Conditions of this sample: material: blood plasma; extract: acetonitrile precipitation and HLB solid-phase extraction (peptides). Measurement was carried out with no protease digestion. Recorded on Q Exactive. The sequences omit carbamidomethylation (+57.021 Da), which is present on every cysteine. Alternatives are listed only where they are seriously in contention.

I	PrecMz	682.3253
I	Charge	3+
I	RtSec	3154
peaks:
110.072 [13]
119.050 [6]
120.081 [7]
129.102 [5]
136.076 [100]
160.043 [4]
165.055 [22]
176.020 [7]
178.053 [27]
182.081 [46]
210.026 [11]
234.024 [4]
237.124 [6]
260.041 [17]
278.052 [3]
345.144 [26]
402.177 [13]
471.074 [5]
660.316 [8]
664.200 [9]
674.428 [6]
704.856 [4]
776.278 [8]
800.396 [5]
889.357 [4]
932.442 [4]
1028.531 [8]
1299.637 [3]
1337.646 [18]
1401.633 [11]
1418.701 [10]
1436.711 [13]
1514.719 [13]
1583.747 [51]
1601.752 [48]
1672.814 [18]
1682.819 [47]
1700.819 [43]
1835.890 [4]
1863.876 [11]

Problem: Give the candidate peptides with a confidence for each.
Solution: TYHGDSDLQLDRISVYY - near certain, 99%

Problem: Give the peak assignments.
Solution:
- 136.076: imm. Y
- 1583.747: b14-H2O
- 1601.752: b14
- 1682.819: b15-H2O
- 182.081: y1
- 1700.819: b15
- 345.144: y2
- 1672.814: a15
- 110.072: imm. H
- 402.177: b3
- 1514.719: b13
- 1863.876: b16
- 1401.633: b12
- 776.278: b7
- 1028.531: y8
- 237.124: a2
- 932.442: b16++
- 889.357: b8
- 1835.890: a16

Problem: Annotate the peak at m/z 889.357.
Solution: m/z: 889.357 | Ion: b8 | Description: the first 8 residues (TYHGDSDL), charge 1+

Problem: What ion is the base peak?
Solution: That peak, m/z 136.076, is imm. Y: the immonium ion of tyrosine.